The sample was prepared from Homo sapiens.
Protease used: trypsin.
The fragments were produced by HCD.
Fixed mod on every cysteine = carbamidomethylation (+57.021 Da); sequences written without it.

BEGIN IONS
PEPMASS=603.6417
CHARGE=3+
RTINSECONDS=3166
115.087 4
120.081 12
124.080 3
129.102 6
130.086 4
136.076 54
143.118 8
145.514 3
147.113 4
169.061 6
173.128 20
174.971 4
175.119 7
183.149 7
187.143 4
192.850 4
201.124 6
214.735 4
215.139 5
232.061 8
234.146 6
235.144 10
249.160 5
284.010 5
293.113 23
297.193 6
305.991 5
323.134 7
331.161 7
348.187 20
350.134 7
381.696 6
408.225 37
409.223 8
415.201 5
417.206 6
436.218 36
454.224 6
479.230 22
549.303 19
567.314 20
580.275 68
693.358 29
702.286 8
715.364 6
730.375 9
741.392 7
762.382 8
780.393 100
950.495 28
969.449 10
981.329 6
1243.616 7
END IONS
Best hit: EGGPLLYEGISLTMNSK, very strong, 99%
Mods: none
Chemical formula: C79H129N19O27S
Bond coverage: 11 of 16
Source protein: Prolyl 3-hydroxylase 1 (P3H1, Q32P28)
Taxon: Homo sapiens
Order taken from the database: E1-L5, G9-I10
Annotation: y7 (780.393), y5 (580.275), immonium Y (136.076), b5-H2O (436.218), y6 (693.358), y9 (950.495), internal-YE (293.113), y4 (479.230), y3 (348.187), b6 (567.314), internal-IS-CO (173.128), b6-H2O (549.303), b7 (730.375), y7-H2O (762.382), y3-NH3 (331.161), b4-H2O (323.134), internal-YEG (350.134), y7-H2O 2+ (381.696), y2 (234.146), b5 (454.224), y1-H2O (129.102), b2-H2O (169.061), internal-IS (201.124), internal-LT (215.139), y1-NH3 (130.086), y1 (147.113), internal-LT-CO (187.143)